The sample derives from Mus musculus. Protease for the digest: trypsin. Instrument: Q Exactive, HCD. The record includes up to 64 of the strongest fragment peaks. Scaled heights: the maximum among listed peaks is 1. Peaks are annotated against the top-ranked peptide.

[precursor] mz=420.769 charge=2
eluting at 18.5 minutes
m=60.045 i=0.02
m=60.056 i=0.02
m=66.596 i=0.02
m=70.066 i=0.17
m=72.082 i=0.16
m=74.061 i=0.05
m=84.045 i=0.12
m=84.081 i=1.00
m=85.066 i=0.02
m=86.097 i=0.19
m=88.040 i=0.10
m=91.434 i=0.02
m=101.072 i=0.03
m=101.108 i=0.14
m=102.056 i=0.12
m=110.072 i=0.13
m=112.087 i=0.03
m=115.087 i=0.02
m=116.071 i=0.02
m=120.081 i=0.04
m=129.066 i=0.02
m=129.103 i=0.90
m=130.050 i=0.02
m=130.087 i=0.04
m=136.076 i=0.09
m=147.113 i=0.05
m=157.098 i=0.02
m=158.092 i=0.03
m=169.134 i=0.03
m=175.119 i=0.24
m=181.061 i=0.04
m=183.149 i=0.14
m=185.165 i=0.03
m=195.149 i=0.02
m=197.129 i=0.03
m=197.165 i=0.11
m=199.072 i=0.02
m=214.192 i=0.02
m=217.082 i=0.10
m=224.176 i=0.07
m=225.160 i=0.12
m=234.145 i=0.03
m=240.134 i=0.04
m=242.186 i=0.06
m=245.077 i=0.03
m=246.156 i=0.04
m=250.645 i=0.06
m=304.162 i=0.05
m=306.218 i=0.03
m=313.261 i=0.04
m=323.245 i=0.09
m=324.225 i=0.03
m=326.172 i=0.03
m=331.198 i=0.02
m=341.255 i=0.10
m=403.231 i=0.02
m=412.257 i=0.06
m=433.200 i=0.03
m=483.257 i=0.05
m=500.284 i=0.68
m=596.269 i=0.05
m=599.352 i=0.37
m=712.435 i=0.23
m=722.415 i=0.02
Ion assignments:
70.066: imm(P)
72.082: imm(V)
84.045: imm(E-H2O)
84.081: imm(K-NH3)
86.097: imm(L/I)
101.108: a1+
102.056: imm(E)
112.087: imm(R-NH3)
158.092: y1-NH3+
169.134: internal VP-CO
175.119: y1+
197.129: internal VP
214.192: a2+
224.176: b2-H2O+
225.160: b2-NH3+
242.186: b2+
250.645: y4++
304.162: y2+
313.261: a3+
323.245: b3-H2O+
324.225: b3-NH3+
326.172: internal PVE
341.255: b3+
403.231: y3+
412.257: p-NH3++
483.257: y4-NH3+
500.284: y4+
599.352: y5+
712.435: y6+
Top hit: KLVPVER
How sure: very high, 99%
Also possible: none found
PTMs: none | Elemental formula: C38H69N11O10 | Calculated mass: 839.5229 Da | From protein: Elongin-A (Eloa, Q8CB77) | Protein positions: 74-80 | Measured neutral mass: 839.523 Da | Stretches of unproven order: none